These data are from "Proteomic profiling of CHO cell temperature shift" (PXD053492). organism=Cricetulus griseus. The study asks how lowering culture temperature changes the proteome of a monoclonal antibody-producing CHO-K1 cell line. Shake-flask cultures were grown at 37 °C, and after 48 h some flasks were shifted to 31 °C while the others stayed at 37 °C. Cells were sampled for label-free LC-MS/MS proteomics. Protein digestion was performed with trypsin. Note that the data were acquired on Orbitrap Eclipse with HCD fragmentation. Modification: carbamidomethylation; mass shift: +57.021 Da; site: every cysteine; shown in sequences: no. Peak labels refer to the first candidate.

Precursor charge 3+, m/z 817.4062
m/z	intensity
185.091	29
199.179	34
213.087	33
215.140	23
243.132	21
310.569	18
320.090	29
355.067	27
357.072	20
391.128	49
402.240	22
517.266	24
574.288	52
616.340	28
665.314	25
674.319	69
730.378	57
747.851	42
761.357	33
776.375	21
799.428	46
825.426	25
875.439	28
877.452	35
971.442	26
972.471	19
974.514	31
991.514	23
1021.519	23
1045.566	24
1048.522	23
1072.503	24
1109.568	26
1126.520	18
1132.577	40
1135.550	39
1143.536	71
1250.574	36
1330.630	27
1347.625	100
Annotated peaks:
| m/z | ion |
|---|---|
| 402.240 | y3+ |
| 517.266 | y4+ |
| 616.340 | y5+ |
| 730.378 | y6+ |
| 877.452 | y7+ |
| 1048.522 | y9+ |
| 1135.550 | y10+ |
| 1250.574 | y11+ |
| 1347.625 | y12+ |
| 674.319 | y12++ |
| 747.851 | y13++ |
| 665.314 | y12-H2O++ |
| 825.426 | b8-H2O+ |
| 199.179 | a2+ |
| 185.091 | int PD-CO |
| 213.087 | int PD |
Proposed peptide: LIAQACVSIFPDSGNFNVDNIR (secure)
Modified residues: only the fixed ones | Mass error: -3.8 ppm | Share of listed intensity explained: 46% | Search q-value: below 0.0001 | Observed mass: 2449.197 Da | Residues the ladder does not order: L1-I9, G14-N15, N20-R22